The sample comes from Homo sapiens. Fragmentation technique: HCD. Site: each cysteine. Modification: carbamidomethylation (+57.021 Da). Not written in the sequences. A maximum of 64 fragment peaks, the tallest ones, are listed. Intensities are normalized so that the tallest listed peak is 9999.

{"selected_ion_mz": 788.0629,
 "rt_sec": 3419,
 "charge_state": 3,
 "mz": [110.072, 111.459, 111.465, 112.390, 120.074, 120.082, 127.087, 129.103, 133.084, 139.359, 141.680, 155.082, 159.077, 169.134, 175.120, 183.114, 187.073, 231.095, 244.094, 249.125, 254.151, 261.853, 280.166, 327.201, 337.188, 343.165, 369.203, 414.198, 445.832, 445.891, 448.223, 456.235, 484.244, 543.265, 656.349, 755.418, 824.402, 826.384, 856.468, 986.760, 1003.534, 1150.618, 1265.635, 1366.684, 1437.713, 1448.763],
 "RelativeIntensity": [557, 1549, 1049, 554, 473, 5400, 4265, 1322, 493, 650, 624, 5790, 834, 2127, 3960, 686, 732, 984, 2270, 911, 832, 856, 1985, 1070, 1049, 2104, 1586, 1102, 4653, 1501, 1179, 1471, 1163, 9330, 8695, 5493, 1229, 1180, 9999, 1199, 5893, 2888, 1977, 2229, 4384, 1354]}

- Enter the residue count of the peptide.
  23 amino acid residues.

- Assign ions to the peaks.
  y(1) at 175.12; y(3) at 369.20; y(4) at 456.24; y(5) at 543.27; y(6) at 656.35; y(7) at 755.42; y(8) at 856.47; y(9) at 1003.53; y(10) at 1150.62; y(11) at 1265.64; y(12) at 1366.68; y(13) at 1437.71; b(2) at 155.08; b(3) at 254.15; b(5) at 484.24; y(16)-17^2 at 824.40; b(4)-18 at 337.19; a(2) at 127.09; internal-DGA at 244.09; internal-FT at 249.13; internal-VDGA at 343.17; imm(H) at 110.07; imm(F) at 120.08

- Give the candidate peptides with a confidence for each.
  GPVTEVDGAVATDFFTVLSSGHR
Certainty: 0.99

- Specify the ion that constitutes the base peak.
  Ion: y(8). m/z: 856.468. Corresponds to the last 8 residues (TVLSSGHR), charge 1+.